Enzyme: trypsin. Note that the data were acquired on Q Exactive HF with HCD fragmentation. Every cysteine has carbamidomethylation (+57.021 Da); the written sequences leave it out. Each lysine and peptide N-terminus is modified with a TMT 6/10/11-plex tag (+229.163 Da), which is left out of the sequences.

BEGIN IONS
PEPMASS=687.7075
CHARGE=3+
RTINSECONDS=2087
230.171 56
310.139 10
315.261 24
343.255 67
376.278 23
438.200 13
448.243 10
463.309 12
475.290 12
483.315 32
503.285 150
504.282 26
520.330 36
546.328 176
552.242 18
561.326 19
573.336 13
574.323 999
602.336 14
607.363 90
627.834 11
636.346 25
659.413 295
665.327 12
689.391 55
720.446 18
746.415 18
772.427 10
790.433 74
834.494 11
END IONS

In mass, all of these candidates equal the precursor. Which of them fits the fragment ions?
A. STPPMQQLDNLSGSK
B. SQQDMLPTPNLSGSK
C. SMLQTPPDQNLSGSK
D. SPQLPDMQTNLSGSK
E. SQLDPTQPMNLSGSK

Which one? C, SMLQTPPDQNLSGSK. The b and y ions that match come to 6 for A, 6 for B, 11 for C, 6 for D and 6 for E.

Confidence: confident
Annotation: y4 at 607.363, b5 at 790.433, cleaved tag at 230.171, b4 at 689.391, y3 at 520.330, y10++ at 636.346, y1 at 376.278, b3 at 561.326, y5 at 720.446, y2 at 463.309, y6 at 834.494, y10-NH3++ at 627.834, b2 at 448.243, b5-H2O at 772.427